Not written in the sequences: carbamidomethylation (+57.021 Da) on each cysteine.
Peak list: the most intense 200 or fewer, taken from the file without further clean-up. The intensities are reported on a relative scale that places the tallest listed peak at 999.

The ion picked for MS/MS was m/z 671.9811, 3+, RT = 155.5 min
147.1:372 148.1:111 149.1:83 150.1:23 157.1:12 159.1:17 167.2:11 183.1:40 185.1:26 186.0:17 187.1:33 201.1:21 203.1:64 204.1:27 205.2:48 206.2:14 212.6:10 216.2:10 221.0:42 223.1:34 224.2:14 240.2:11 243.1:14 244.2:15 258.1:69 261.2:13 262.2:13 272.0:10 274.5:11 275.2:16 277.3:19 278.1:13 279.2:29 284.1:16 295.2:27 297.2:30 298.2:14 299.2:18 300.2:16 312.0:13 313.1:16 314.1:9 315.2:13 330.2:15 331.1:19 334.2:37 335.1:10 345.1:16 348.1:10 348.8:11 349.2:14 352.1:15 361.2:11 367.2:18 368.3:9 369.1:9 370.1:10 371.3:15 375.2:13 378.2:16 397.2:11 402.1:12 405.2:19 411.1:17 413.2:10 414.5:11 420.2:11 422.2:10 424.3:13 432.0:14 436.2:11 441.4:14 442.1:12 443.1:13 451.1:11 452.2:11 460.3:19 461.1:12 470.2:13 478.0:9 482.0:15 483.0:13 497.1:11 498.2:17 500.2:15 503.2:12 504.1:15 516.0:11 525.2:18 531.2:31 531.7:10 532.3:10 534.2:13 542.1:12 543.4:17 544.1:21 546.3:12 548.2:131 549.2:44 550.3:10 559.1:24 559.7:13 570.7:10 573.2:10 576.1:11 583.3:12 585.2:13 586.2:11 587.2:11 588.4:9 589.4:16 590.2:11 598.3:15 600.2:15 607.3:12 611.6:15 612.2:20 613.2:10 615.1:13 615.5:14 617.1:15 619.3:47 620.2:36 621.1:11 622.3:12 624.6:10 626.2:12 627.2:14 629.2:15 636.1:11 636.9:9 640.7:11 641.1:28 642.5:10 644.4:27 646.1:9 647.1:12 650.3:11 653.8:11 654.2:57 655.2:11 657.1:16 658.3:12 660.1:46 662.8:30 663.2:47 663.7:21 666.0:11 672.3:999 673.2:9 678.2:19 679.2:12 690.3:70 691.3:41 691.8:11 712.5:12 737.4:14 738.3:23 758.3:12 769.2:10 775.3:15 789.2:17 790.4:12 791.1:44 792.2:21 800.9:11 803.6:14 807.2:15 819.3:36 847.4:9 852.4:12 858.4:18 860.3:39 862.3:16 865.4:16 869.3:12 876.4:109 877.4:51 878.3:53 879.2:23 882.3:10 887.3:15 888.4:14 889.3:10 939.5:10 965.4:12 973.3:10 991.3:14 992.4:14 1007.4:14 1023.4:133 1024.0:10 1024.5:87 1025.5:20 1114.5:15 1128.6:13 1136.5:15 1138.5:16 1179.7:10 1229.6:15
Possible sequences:
* [Acetyl]-SAGSDAEM[Oxidation]AIFGEAAPYLR	near certain, 99%
Mods: acetylation on the N-terminus and oxidation on M8; Elemental formula: C87H132N22O31S; Calculated mass: 2012.9150 Da; Precursor error: +3.2 ppm; Cleavages seen: 12 of 18; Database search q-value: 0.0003; Protein match: Myosin-8 (Myh8, P13542); Location: 2-20; Protein's organism: Mus musculus
Peak labels: [(451.1, "y3"), (548.2, "y4"), (619.3, "y5"), (690.3, "y6"), (819.3, "y7"), (876.4, "y8"), (1023.4, "y9"), (258.1, "b3"), (345.1, "b4"), (660.1, "b7"), (807.2, "b8"), (878.3, "b9"), (991.3, "b10"), (663.2, "b13(2+)"), (183.1, "b2-H2O"), (860.3, "b9-H2O"), (549.2, "y4 isotope"), (691.3, "y6 isotope"), (877.4, "y8 isotope"), (879.2, "b9 isotope")]

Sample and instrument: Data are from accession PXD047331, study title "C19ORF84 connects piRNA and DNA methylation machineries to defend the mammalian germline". The sample comes from Mus musculus. Digestion of the proteins employed trypsin. Run on Orbitrap Fusion Lumos, fragmented with HCD. Fragment tolerance: 0.5 m/z.